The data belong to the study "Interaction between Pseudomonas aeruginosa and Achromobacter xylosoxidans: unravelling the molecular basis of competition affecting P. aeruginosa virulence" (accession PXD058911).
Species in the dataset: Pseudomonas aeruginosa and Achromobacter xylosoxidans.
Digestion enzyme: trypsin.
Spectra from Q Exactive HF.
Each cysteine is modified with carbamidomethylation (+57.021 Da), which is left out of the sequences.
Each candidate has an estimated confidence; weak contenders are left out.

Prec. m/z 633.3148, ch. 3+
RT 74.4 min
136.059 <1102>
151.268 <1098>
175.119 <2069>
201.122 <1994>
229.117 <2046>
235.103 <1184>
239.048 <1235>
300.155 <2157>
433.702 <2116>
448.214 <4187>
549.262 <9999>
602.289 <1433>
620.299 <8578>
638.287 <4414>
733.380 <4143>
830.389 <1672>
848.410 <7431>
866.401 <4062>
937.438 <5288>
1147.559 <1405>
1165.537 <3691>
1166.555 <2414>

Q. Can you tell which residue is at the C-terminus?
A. R = arginine.

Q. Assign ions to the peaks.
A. 175.119: y1 +R; 448.214: y4 +GTD; 549.262: y5 +T; 620.299: y6 +A; 733.380: y7 +L; 848.410: y8 +D; 1147.559: y11 +DAL; 638.287: b7; 866.401: b9 +LD; 433.702: b9(2+); 937.438: b10 +A; 1165.537: b12 +LD; 602.289: y6-18; 830.389: y8-18; 201.122: internal-LD-28; 229.117: internal-LD; 300.155: internal-EGL

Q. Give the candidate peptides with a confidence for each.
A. SGHGEGLLDALDLATGTDR
Probability correct: 99%

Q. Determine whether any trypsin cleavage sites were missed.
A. No missed cleavages.

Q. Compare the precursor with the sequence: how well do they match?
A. Theoretical m/z 633.3132; mass error +2.5 ppm.

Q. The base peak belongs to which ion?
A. That's y5 at m/z 549.262, in other words the last 5 residues (TGTDR), charge 1+.